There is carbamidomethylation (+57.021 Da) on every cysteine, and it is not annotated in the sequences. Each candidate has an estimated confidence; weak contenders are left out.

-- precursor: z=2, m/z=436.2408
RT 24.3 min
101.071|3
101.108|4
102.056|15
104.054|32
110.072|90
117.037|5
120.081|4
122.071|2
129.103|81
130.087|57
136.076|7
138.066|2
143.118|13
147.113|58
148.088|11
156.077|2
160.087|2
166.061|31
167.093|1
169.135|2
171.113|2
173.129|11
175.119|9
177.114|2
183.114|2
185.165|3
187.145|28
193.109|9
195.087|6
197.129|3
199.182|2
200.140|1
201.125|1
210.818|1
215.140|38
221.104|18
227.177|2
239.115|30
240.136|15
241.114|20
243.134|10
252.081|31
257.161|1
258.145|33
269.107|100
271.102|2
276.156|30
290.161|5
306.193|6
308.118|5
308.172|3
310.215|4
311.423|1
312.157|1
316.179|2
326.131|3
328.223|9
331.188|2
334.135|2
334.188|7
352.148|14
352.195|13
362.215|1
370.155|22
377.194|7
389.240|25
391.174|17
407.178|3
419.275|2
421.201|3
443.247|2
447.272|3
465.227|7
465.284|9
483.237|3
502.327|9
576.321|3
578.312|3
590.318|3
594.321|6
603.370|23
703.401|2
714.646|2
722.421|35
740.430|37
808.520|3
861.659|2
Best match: MHTILEK
How sure: almost certain
Formula: C38H66N10O11S; Mass error: +4.3 ppm; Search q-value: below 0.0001; From protein: Sulfide dehydrogenase subunit beta (sudB, A0A0B7GTU7); Position in protein: 1-7; Neutral mass: 870.467 Da; Order not shown by the fragments: none
Peak identities:
* 269.107 = b2
* 110.072 = Imm-H
* 129.103 = y1-H2O
* 147.113 = y1
* 130.087 = y1-NH3
* 215.140 = int. TI
* 740.430 = y6
* 722.421 = y6-H2O
* 258.145 = y2-H2O
* 104.054 = Imm-M
* 276.156 = y2
* 239.115 = int. HT
* 187.145 = int. TI-CO
* 389.240 = y3
* 603.370 = y5
* 370.155 = b3
* 241.114 = a2
* 221.104 = int. HT-H2O
* 102.056 = Imm-E
* 352.148 = b3-H2O
* 352.195 = int. HTI
* 243.134 = int. LE
* 465.284 = int. HTIL
* 328.223 = int. TIL
* 502.327 = y4
* 465.227 = b4-H2O
* 334.188 = int. HTI-H2O
* 101.108 = Imm-K
* 310.215 = int. TIL-H2O
* 197.129 = int. TI-H2O
* 578.312 = b5-H2O
* 483.237 = b4
* 227.177 = int. IL
* 199.182 = int. IL-CO

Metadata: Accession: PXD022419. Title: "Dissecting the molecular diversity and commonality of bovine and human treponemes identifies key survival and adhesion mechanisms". Experimental condition: material: cell pellet. Digestion enzyme: trypsin. Instrument | Q Exactive.